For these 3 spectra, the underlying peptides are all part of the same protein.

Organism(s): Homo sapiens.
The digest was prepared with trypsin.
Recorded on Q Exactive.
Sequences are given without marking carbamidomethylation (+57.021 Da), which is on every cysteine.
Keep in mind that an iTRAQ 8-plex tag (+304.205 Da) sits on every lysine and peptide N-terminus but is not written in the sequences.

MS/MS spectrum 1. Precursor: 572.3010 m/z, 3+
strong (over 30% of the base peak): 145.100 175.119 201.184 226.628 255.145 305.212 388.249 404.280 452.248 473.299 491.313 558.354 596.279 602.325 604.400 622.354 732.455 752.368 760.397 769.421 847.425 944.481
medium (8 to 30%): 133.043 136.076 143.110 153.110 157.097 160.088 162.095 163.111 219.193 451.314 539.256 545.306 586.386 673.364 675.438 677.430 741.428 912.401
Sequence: VSLAGACGVGGYGSR
Assignment confidence: confident
Runners-up: -
Assignments: 175.119 y1 | 160.088 y3²⁺ | 539.256 y5 | 596.279 y6 | 752.368 y8 | 912.401 y9 | 404.280 b1 | 491.313 b2 | 604.400 b3 | 675.438 b4 | 732.455 b5 | 473.299 b2-H2O | 586.386 b3-H2O | 133.043 immonium C(cam) | 136.076 immonium Y | 305.212 cleaved tag

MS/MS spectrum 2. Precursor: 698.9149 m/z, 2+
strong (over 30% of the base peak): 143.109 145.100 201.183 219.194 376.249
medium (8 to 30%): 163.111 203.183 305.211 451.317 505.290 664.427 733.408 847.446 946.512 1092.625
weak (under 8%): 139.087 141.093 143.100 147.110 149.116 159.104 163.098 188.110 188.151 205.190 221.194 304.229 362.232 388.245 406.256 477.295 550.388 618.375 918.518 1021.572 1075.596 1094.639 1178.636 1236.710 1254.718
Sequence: AEIDNVK
Assignment confidence: confident
Runners-up: -
Assignments: 451.317 y1 | 550.388 y2 | 664.427 y3 | 1021.572 y6 | 376.249 b1 | 505.290 b2 | 618.375 b3 | 733.408 b4 | 847.446 b5 | 946.512 b6 | 477.295 a2 | 918.518 a6 | 305.211 cleaved tag

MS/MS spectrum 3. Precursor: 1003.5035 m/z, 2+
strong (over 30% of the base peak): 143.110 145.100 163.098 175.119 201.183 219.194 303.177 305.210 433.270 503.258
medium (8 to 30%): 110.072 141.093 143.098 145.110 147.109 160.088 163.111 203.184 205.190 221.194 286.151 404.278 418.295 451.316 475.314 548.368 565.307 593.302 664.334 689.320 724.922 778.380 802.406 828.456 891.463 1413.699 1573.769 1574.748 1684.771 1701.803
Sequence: QCANLQNAIADAEQR
Assignment confidence: confident
Runners-up: -
Assignments: 175.119 y1 | 303.177 y2 | 503.258 y4 | 689.320 y6 | 802.406 y7 | 1413.699 y13 | 433.270 b1 | 593.302 b2 | 664.334 b3 | 778.380 b4 | 891.463 b5 | 286.151 y2-NH3 | 565.307 a2 | 305.210 cleaved tag

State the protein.
Keratin, type II cytoskeletal 5 (KRT5, P13647).

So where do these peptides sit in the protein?
VSLAGACGVGGYGSR (49-63), AEIDNVK (398-404), QCANLQNAIADAEQR (406-420).

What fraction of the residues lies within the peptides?
The covered part amounts to 37 of 590 residues (6%).